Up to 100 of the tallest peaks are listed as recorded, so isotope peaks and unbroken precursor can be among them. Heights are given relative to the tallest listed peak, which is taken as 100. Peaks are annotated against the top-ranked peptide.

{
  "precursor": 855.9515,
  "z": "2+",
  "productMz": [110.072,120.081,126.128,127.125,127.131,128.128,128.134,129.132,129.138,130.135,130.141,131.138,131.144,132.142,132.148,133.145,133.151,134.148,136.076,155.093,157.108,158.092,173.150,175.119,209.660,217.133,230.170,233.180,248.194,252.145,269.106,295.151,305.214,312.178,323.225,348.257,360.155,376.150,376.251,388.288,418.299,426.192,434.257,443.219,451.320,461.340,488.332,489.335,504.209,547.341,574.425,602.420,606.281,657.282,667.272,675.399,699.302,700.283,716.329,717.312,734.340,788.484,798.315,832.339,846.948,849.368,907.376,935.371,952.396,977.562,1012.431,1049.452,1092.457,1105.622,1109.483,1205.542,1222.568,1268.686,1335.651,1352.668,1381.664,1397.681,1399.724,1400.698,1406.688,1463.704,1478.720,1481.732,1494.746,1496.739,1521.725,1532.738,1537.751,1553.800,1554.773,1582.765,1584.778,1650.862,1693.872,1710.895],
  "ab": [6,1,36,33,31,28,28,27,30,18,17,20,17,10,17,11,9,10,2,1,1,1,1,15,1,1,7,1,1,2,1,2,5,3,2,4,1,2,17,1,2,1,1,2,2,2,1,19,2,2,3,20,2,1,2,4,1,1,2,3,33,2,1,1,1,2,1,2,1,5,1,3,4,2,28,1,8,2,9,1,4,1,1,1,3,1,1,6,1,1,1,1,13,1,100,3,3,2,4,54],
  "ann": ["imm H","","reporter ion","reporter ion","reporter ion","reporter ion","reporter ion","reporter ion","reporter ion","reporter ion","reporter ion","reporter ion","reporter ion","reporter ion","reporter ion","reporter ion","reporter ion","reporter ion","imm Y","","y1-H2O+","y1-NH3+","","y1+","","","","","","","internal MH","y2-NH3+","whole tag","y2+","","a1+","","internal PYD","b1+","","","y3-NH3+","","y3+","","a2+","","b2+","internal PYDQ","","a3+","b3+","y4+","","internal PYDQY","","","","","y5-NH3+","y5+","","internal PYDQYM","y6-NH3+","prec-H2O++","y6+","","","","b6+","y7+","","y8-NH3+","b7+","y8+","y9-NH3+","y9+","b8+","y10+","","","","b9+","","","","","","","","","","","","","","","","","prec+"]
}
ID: (+304.21)-ALLPYDQYMHR
Match confidence: 99%
PTMs: a TMTpro tag on the N-terminus
Theoretical neutral mass: 1709.8884 Da
Mass error: +0.0 ppm
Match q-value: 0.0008
Species: Python bivittatus
Measured neutral mass: 1709.888 Da
Order taken from the database: none

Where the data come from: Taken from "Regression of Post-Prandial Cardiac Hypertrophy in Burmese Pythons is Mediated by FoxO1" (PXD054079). The sample comes from Python bivittatus. The sample: material: heart ventricle tissue; mixed: pooled feeding timepoints (TMT multiplex). Proteins were proteolysed with trypsin. The peptides were measured on Q Exactive HF-X. Charge deconvolution was applied to those fragments whose charge was readable.